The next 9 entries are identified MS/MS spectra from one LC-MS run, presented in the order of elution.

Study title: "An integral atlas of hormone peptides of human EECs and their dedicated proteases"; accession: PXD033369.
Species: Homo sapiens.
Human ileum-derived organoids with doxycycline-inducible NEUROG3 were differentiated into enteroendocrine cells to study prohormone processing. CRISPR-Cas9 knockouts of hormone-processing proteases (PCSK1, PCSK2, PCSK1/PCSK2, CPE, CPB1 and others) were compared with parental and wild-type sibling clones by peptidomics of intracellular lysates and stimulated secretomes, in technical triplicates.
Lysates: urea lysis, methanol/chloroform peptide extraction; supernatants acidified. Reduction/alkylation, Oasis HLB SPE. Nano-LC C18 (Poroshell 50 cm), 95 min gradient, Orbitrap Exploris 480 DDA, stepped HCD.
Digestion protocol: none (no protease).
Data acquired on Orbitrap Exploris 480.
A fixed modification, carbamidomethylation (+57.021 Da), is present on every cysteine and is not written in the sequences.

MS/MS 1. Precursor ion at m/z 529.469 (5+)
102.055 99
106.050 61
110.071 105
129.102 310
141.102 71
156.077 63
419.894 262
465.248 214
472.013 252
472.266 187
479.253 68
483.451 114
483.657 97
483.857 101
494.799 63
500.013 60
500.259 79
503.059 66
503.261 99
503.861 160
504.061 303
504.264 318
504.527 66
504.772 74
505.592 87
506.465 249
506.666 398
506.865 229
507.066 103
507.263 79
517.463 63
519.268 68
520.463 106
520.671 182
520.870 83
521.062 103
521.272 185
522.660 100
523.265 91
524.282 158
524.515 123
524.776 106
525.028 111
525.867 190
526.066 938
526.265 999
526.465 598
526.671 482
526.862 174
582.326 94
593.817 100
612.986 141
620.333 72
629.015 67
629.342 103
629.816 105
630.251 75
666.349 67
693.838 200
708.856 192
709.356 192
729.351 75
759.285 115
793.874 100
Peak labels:
mz,ion
102.055,imm. E
419.894,y_10(3+)
465.248,y_7(2+)
506.465,y_20(5+)
506.666,y_20(5+) iso1
506.865,y_20(5+) iso2
507.066,y_20(5+) iso3
525.867,parent-18(5+)
526.066,parent-17(5+)
526.265,parent-17(5+) iso1
526.465,parent-17(5+) iso2
526.671,parent-17(5+) iso3
593.817,y_9(2+)
620.333,y_10-18(2+)
629.015,y_15(3+)
629.342,y_10(2+)
630.251,b_5
693.838,b_11(2+)
729.351,b_12(2+)
759.285,b_6
793.874,b_13(2+)
Best candidate: DDRNEEKRITEAEKNERVQRQ (fairly high, 90%)
Bond coverage: 7 of 20 | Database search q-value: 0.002

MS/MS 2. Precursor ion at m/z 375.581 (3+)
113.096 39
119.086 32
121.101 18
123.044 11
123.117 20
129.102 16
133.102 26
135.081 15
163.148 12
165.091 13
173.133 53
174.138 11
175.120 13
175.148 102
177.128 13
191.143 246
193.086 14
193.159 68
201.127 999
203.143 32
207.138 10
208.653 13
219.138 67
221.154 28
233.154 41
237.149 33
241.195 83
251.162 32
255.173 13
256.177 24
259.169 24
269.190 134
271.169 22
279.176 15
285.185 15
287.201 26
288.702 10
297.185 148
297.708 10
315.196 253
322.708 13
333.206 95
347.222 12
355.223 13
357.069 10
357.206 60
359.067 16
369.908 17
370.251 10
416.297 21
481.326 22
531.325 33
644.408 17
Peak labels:
mz,ion
175.120,y_1
208.653,y_3(2+)
256.177,b_2
288.702,b_5-18(2+)
297.708,b_5(2+)
322.708,y_5(2+)
355.223,b_6(2+)
369.908,parent-17(3+)
416.297,y_3
481.326,b_4
531.325,y_4
644.408,y_5
Best candidate: RVPKLDLKR (fairly high, 90%)
Bond coverage: 5 of 8 | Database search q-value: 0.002

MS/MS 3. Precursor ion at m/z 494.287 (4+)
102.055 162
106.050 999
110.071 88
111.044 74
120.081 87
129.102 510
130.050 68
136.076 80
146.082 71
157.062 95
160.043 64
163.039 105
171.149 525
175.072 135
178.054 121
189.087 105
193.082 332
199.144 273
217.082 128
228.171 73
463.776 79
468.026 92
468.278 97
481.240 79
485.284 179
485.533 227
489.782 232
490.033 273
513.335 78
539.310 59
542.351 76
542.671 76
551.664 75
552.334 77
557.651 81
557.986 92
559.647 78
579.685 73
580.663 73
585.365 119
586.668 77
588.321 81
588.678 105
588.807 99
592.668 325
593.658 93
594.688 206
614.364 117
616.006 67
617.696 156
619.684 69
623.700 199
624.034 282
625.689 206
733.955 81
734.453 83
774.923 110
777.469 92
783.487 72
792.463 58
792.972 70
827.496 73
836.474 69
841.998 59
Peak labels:
mz,ion
102.055,imm. E
106.050,y_1
171.149,a_2
175.072,y_2-18
189.087,int SE-28
193.082,y_2
199.144,b_2
217.082,int SE
228.171,int VK
489.782,parent-18(4+)
490.033,parent-17(4+)
559.647,y_15(3+)
592.668,y_16(3+)
594.688,b_16(3+)
623.700,b_17(3+)
624.034,b_17(3+) iso1
625.689,y_17(3+)
733.955,b_13(2+)
734.453,b_13(2+) iso1
774.923,y_14(2+)
783.487,b_14(2+)
Best candidate: VVVKKIETRDGKLVSESS (high, 99%)
Bond coverage: 8 of 17 | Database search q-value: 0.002

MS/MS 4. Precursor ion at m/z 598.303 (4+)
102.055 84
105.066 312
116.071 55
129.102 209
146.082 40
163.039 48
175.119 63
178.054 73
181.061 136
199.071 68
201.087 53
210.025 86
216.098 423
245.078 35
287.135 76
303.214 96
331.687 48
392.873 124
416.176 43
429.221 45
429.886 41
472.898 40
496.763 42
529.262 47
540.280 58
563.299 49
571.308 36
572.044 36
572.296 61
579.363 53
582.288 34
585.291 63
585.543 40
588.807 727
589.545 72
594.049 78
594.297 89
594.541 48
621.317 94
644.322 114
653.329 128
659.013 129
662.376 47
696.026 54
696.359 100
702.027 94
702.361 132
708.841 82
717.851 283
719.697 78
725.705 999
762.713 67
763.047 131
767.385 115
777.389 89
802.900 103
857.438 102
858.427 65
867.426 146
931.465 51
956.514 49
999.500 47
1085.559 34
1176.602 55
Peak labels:
mz,ion
102.055,imm. E
175.119,y_1
199.071,b_2-17
201.087,int AE
216.098,b_2
287.135,b_3
303.214,y_2
331.687,y_5(2+)
392.873,y_10(3+)
416.176,b_4
429.221,b_8(2+)
496.763,y_8(2+)
529.262,b_5
540.280,y_9(2+)
563.299,y_4
588.807,y_10(2+)
594.049,parent-17(4+)
594.297,parent-17(4+) iso1
621.317,y_16(3+)
644.322,y_11-18(2+)
653.329,y_11(2+)
659.013,y_17(3+)
702.027,y_18(3+)
702.361,y_18(3+) iso1
708.841,y_12-18(2+)
717.851,y_12(2+)
725.705,y_19(3+)
767.385,y_13(2+)
777.389,y_6
802.900,y_14(2+)
857.438,b_8
858.427,y_15-18(2+)
867.426,y_15(2+)
931.465,y_16(2+)
956.514,b_9
1085.559,b_10
1176.602,y_10
Best candidate: SQAELKEAVEEPSSKDVMEKR (high, 99%)
Bond coverage: 17 of 20 | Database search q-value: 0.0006

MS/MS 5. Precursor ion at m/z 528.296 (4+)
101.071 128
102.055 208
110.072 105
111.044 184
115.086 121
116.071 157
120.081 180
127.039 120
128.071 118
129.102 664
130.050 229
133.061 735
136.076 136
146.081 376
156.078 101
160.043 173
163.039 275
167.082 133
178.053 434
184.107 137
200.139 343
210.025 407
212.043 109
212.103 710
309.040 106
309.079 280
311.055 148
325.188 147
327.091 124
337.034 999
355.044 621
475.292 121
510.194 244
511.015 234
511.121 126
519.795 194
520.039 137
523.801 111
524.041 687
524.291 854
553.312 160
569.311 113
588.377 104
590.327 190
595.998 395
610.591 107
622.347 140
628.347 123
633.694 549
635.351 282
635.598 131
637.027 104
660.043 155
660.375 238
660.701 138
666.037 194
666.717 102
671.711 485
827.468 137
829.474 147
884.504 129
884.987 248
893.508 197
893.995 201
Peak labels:
mz,ion
101.071,imm. Q
102.055,imm. E
133.061,y_1
184.107,a_2
212.103,b_2
325.188,b_3
475.292,y_4
523.801,parent-18(4+)
524.041,parent-17(4+)
524.291,b_5
553.312,y_14(3+)
569.311,b_10(2+)
588.377,y_5
595.998,y_15(3+)
622.347,b_16(3+)
633.694,y_16(3+)
660.043,b_17(3+)
660.375,b_17(3+) iso1
671.711,y_17(3+)
827.468,y_7-18
829.474,y_14(2+)
884.504,y_15-18(2+)
884.987,y_15-17(2+)
893.508,y_15(2+)
Best candidate: PNIQAVRTQEKEQIKTLN (high, 99%)
Bond coverage: 10 of 17 | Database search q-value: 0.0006

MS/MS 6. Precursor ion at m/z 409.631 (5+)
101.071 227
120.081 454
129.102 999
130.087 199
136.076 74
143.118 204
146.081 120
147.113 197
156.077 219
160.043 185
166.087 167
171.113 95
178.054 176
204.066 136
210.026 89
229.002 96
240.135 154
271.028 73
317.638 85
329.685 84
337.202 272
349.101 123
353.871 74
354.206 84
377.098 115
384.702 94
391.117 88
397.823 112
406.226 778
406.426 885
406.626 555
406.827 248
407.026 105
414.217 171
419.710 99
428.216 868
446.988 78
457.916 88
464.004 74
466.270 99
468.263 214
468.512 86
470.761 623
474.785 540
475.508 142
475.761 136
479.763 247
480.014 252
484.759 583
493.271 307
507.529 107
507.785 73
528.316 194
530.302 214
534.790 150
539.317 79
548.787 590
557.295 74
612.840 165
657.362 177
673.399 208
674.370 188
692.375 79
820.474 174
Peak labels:
mz,ion
101.071,imm. Q
120.081,imm. F
129.102,y_1-18
130.087,y_1-17
147.113,y_1
337.202,y_6(2+)
384.702,b_6(2+)
406.226,parent-17(5+)
406.426,parent-17(5+) iso1
406.626,parent-17(5+) iso2
406.827,parent-17(5+) iso3
428.216,b_7(2+)
457.916,b_11(3+)
466.270,y_8-17(2+)
474.785,y_8(2+)
484.759,b_8(2+)
530.302,y_9-17(2+)
548.787,b_9(2+)
612.840,b_10(2+)
673.399,y_6
820.474,y_7
Best candidate: (pyro)-QRLRCASIQKFGERALK (fairly high, 90%)
Bond coverage: 7 of 16 | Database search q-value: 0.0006

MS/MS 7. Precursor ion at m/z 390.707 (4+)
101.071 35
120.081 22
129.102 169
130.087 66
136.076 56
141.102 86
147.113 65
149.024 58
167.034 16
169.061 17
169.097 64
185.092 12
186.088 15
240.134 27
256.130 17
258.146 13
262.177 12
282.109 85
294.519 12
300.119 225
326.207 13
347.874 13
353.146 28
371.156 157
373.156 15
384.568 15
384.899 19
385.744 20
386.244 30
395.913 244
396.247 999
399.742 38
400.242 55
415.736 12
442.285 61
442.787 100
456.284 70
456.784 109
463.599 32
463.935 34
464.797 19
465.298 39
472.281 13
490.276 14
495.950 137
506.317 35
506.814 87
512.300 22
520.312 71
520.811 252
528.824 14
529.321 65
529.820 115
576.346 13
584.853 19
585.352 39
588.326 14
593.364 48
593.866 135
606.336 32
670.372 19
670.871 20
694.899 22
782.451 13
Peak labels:
mz,ion
101.071,imm. Q
136.076,imm. Y
169.061,b_2-17
186.088,b_2
415.736,y_6(2+)
472.281,y_7(2+)
520.811,y_8(2+)
588.326,y_4
606.336,y_10(2+)
Best candidate: GQYGNPLNKYIRH (fairly high, 90%)
Bond coverage: 6 of 12 | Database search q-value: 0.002

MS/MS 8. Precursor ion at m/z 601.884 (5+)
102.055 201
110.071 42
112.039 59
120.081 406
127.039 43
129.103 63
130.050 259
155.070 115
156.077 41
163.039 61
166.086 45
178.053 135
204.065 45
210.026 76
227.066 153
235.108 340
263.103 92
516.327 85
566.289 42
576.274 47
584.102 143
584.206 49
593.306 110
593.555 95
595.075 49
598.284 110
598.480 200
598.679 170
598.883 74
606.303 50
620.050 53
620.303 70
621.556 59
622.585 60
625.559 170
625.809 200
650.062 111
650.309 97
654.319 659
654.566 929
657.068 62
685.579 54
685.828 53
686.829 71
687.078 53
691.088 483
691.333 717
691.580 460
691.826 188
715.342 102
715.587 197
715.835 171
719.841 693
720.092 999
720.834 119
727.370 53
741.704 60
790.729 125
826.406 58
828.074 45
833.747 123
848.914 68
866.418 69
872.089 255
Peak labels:
mz,ion
102.055,a_1
110.071,imm. H
120.081,imm. F
130.050,b_1
156.077,y_1
227.066,b_2-18
598.284,parent-18(5+)
598.480,parent-17(5+)
598.679,parent-17(5+) iso1
598.883,parent-17(5+) iso2
606.303,y_9(2+)
727.370,y_11(2+)
741.704,y_17(3+)
790.729,y_18(3+)
833.747,y_19(3+)
848.914,y_13(2+)
872.089,y_20(3+)
Best candidate: (ac)-SDFDEFERQLNENKQERDKENRH (fairly high, 90%)
Bond coverage: 9 of 22 | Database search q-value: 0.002

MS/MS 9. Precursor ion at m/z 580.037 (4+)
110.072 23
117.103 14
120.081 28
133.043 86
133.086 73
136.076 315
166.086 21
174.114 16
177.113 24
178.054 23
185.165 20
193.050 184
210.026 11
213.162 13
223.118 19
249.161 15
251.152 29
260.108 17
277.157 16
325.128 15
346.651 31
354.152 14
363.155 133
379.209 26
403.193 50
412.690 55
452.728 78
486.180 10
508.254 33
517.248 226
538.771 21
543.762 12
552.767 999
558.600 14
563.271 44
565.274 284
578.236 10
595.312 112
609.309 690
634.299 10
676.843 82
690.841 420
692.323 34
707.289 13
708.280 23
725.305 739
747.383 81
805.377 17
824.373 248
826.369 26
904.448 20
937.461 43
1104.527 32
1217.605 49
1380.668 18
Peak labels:
mz,ion
110.072,imm. H
120.081,imm. F
133.043,imm. C(cam)
136.076,imm. Y
166.086,y_1
185.165,int LV-28
213.162,int LV
249.161,int LY-28
251.152,b_2
260.108,int VC
277.157,int LY
346.651,b_6(2+)
354.152,y_6-18(2+)
363.155,y_6(2+)
379.209,y_3
403.193,b_7(2+)
412.690,y_7(2+)
452.728,b_8(2+)
508.254,y_4
517.248,b_9(2+)
543.762,b_10-18(2+)
552.767,b_10(2+)
565.274,y_5
609.309,b_11(2+)
690.841,b_12(2+)
707.289,y_6-18
708.280,y_6-17
725.305,y_6
747.383,b_13(2+)
805.377,b_7
824.373,y_7
904.448,b_8
937.461,y_8
1104.527,b_10
1217.605,b_11
1380.668,b_12
Best candidate: HLCGSHLVEALYLVCGERGF (high, 99%)
Bond coverage: 14 of 19 | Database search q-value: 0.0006